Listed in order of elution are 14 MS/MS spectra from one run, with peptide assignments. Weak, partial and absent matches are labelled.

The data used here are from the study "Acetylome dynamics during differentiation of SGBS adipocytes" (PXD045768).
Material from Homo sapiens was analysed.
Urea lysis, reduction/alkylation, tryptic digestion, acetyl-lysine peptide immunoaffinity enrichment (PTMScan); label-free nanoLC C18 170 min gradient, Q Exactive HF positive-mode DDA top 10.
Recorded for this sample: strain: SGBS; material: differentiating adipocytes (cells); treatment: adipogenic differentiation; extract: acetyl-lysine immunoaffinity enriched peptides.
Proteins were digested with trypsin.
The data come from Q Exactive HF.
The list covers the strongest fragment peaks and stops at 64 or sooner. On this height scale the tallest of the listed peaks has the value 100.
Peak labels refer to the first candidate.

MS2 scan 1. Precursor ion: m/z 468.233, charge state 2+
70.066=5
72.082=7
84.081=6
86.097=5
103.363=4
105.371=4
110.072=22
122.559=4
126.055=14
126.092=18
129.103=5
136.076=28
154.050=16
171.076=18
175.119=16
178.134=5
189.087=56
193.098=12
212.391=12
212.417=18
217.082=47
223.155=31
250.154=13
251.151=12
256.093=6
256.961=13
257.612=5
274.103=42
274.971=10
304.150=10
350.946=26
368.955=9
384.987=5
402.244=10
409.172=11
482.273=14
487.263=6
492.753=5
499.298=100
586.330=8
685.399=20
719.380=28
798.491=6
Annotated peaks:
  70.066 imm. P
  126.092 imm. K(ac)-NH3
  136.076 imm. Y
  175.119 y(1)
  189.087 a(2)
  217.082 b(2)
  250.154 y(4)²⁺
  256.093 b(3)-H2O
  274.103 b(3)
  402.244 y(3)
  482.273 y(4)-NH3
  499.298 y(4)
  719.380 y(6)
Call: SEGYPGK[Acetyl]R (prob. 0.98)
Explained intensity: 54%
Cleavages seen: 5 of 7
Protein: Serine hydroxymethyltransferase, mitochondrial (SHMT2, P34897)
Cleavage: one end was not made by the enzyme

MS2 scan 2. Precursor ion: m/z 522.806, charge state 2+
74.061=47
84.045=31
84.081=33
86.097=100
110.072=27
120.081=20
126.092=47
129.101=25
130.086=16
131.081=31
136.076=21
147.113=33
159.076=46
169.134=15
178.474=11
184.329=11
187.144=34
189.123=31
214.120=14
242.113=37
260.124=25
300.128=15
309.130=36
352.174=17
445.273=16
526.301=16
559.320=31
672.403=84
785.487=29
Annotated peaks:
  74.061 a(1)
  84.081 imm. K-NH3
  86.097 imm. L/I
  129.101 y(1)-H2O
  130.086 y(1)-NH3
  131.081 a(2)
  147.113 y(1)
  159.076 b(2)
  242.113 b(3)-H2O
  260.124 b(3)
  300.128 int NNA
  445.273 y(4)
  559.320 y(5)
  672.403 y(6)
  785.487 y(7)
Call: TGTLLNNAIK (prob. 0.99)
Explained intensity: 63%
Cleavages seen: 6 of 9
Protein: Alpha-2-macroglobulin (A2M, Q7SIH1)
Cleavage: one end was not made by the enzyme

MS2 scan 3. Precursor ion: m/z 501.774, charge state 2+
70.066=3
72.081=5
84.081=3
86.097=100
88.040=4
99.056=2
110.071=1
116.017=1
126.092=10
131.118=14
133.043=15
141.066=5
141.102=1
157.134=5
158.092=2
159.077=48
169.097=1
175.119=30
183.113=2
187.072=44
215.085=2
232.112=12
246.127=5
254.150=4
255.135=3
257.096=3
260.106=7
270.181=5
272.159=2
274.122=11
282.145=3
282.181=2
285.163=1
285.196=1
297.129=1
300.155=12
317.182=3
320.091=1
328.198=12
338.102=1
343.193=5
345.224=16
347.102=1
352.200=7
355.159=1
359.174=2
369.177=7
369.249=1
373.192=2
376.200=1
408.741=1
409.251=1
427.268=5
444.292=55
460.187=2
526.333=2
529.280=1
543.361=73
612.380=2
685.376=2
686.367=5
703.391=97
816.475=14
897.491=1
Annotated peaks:
  72.081 imm. V
  86.097 imm. L/I
  88.040 a(1)
  126.092 imm. K(ac)-NH3
  133.043 imm. C(cam)
  158.092 y(1)-NH3
  159.077 a(2)
  175.119 y(1)
  187.072 b(2)
  232.112 int C[Carbamidomethyl]V-CO
  246.127 int LC[Carbamidomethyl]-CO
  260.106 int C[Carbamidomethyl]V
  270.181 int VK[Acetyl]
  272.159 a(3)
  274.122 int LC[Carbamidomethyl]
  282.145 b(3)-H2O
  300.155 b(3)
  328.198 y(2)-NH3
  345.224 y(2)
  352.200 y(5)²⁺
  359.174 int C[Carbamidomethyl]VV
  369.249 int VVK[Acetyl]
  373.192 int LC[Carbamidomethyl]V
  408.741 y(6)²⁺
  427.268 y(3)-NH3
  444.292 y(3)
  460.187 b(4)
  526.333 y(4)-NH3
  529.280 int C[Carbamidomethyl]VVK[Acetyl]
  543.361 y(4)
  686.367 y(5)-NH3
  703.391 y(5)
  816.475 y(6)
Call: DALC[Carbamidomethyl]VVK[Acetyl]R (prob. 0.99)
Explained intensity: 88%
Cleavages seen: 6 of 7
Protein: T-complex protein 1 subunit alpha (TCP1, P17987)
Cleavage: one end was not made by the enzyme

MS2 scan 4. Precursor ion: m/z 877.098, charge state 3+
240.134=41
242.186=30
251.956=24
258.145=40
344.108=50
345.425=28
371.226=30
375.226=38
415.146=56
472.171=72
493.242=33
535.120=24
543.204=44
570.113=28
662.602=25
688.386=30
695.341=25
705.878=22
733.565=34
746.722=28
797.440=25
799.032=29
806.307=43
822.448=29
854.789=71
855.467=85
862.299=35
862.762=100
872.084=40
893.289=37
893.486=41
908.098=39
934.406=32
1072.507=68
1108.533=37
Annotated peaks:
  242.186 b(2)
  258.145 y(2)-H2O
  371.226 b(3)
  375.226 y(3)
  493.242 y(8)²⁺
  688.386 y(6)
  806.307 b(6)
  934.406 b(7)
  1072.507 y(9)
Call: LKEC[Carbamidomethyl]C[Carbamidomethyl]DKPLLEK[Acetyl]SHC[Carbamidomethyl]IAEVEK picked at isotope +1 (prob. 0.85) / LKEC[Carbamidomethyl]C[Carbamidomethyl]DK[Acetyl]PLLEKSHC[Carbamidomethyl]IAEVEK picked at isotope +1 (prob. 0.05)
Explained intensity: 24%
Cleavages seen: 8 of 20
Protein: Albumin (ALB, P02769)

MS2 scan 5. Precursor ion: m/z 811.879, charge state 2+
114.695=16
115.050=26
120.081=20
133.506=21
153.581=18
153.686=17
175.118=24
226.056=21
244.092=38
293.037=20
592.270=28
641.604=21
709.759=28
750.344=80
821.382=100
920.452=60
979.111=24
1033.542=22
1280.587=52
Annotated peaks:
  115.050 b(2)
  244.092 b(3)
  592.270 y(4)
  750.344 y(6)
  821.382 y(7)
  920.452 y(8)
  1033.542 y(9)
  1280.587 y(11)
Call: GGEVSC[Carbamidomethyl]LVAGTK[Acetyl]C[Carbamidomethyl]DK (prob. 0.90) / GGEVSC[Carbamidomethyl]LVAGTKC[Carbamidomethyl]DK[Acetyl] (prob. 0.10)
Explained intensity: 64%
Cleavages seen: 8 of 14
Protein: Electron transfer flavoprotein subunit alpha, mitochondrial (ETFA, P13804)
Cleavage: one end was not made by the enzyme

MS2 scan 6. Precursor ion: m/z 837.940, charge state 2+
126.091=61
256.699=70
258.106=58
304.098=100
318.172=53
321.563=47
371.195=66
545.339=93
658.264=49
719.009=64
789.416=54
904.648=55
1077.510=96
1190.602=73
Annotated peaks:
  126.091 imm. K(ac)-NH3
  258.106 b(2)
  371.195 b(3)
  545.339 y(4)
  789.416 y(6)
  1077.510 y(9)
  1190.602 y(10)
Call: QELILSNSEDK[Acetyl]SIR picked at isotope +1 (prob. 0.90)
Explained intensity: 53%
Cleavages seen: 6 of 13
Protein: Coatomer subunit alpha (COPA, P53621)

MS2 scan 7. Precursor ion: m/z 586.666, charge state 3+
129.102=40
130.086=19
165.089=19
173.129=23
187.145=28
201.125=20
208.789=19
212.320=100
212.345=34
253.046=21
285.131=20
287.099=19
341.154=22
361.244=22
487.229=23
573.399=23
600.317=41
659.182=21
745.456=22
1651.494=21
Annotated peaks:
  129.102 y(1)-H2O
  130.086 y(1)-NH3
  287.099 int NGD
  361.244 y(3)
  487.229 b(4)
  573.399 y(5)
  600.317 b(5)
  745.456 y(7)
Call: KPNM[Oxidation]IISVNGDVITIK (prob. 0.90)
Explained intensity: 37%
Cleavages seen: 5 of 15
Protein: Fatty acid-binding protein, adipocyte (FABP4, P15090)
Cleavage: one end was not made by the enzyme

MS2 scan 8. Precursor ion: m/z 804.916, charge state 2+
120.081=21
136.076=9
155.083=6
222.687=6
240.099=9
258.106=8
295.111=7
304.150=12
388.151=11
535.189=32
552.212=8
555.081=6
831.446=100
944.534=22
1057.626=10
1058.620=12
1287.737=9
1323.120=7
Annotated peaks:
  120.081 imm. F
  240.099 b(2)-H2O
  258.106 b(2)
  295.111 int FM[Oxidation]
  388.151 b(3)-NH3
  535.189 b(4)-NH3
  552.212 b(4)
  831.446 y(8)
  944.534 y(9)
  1057.626 y(10)
Call: QEFM[Oxidation]ILPVGAANFR (prob. 0.90)
Explained intensity: 78%
Cleavages seen: 4 of 13
Protein: Alpha-enolase (ENO1, P06733)
Cleavage: one end was not made by the enzyme

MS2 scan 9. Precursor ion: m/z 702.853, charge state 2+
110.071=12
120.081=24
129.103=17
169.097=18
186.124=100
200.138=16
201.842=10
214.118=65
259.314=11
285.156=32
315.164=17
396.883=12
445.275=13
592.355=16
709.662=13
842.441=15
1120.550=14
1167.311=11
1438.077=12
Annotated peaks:
  120.081 imm. F
  129.103 y(1)-H2O
  186.124 a(2)
  214.118 b(2)
  285.156 b(3)
  315.164 y(3)-NH3
  445.275 y(4)
  842.441 y(7)
  1120.550 y(9)
Call: NVAFMSYFLQGK (prob. 0.90)
Explained intensity: 69%
Cleavages seen: 4 of 11
Protein: Coatomer subunit beta' (COPB2, P35606)
Cleavage: one end was not made by the enzyme

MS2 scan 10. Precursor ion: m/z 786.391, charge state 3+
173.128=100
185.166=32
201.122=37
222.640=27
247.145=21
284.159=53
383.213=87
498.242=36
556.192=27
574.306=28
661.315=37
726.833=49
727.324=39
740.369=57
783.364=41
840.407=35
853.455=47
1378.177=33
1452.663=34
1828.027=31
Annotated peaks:
  173.128 a(2)
  201.122 b(2)
  247.145 int FV
  284.159 b(3)-H2O
  383.213 y(3)
  498.242 y(4)
  661.315 y(11)²⁺
  726.833 y(12)²⁺
  740.369 y(6)
  783.364 y(13)²⁺
  853.455 y(7)
  1452.663 y(12)
Call: SLTMFVLIMNGC[Carbamidomethyl]HIEIDAHR (prob. 0.90)
Explained intensity: 71%
Cleavages seen: 8 of 19
Protein: Acetyl-CoA carboxylase 2 (ACACB, O00763)
Cleavage: one end was not made by the enzyme

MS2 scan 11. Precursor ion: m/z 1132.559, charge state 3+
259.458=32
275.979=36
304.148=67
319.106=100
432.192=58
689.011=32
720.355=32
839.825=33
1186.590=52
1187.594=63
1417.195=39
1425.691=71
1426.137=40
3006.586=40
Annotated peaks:
  319.106 b(3)
  432.192 b(4)
  720.355 y(6)
  1186.590 y(11)
  1187.594 y(11)+i
  1417.195 y(25)-NH3²⁺
  1425.691 y(25)²⁺
Call: NGM[Oxidation]IIPSMYNNLGLFINHYPNGVVTVNC[Carbamidomethyl]AR picked at isotope +1 (prob. 0.60)

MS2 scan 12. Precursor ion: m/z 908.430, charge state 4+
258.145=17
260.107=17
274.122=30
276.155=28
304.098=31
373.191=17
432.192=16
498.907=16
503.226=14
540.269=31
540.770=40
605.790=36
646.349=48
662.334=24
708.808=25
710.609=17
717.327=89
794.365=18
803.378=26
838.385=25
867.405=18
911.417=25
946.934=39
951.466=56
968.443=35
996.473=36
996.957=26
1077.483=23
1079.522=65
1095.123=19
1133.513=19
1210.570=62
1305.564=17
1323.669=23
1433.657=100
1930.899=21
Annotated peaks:
  258.145 y(2)-H2O
  260.107 int MQ
  274.122 int LC[Carbamidomethyl]
  276.155 y(2)
  373.191 int LQM
  540.269 b(9)²⁺
  540.770 b(9)²⁺+i
  605.790 b(10)²⁺
  646.349 y(5)
  662.334 b(11)²⁺
  708.808 y(13)-NH3²⁺
  717.327 y(13)²⁺
  838.385 b(7)
  951.466 b(8)
  1077.483 y(9)
  1079.522 b(9)
  1210.570 b(10)
  1323.669 b(11)
  1433.657 y(13)
Call: DVMQNHLLQMLC[Carbamidomethyl]LVAMEK[Acetyl]PASTNSDDVRDEK picked at isotope +1 (prob. 0.90)
Explained intensity: 66%
Cleavages seen: 9 of 30
Protein: Glucose-6-phosphate 1-dehydrogenase (G6PD, P11413)

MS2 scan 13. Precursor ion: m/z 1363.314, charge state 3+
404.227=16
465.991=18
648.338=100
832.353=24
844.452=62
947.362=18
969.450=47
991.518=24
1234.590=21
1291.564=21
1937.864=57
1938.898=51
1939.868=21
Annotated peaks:
  404.227 y(3)-H2O
  648.338 y(5)
  832.353 b(7)
  844.452 y(7)
  969.450 y(17)²⁺
  991.518 y(8)
  1234.590 y(10)
  1937.864 y(17)
Call: NSLDC[Carbamidomethyl]EIVSAK[Acetyl]SSEM[Oxidation]NVLIPTEGGDFNEFPVPEQFK picked at isotope +2 (prob. 0.55)

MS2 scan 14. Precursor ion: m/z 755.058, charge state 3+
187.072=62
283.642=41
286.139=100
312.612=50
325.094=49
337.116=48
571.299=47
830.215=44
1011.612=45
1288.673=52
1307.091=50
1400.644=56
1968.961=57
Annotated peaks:
  187.072 b(2)
  286.139 b(3)
  571.299 y(4)
  1288.673 y(11)
Call: DAVFVGTGDLFAAMLLAWTHK (prob. 0.60)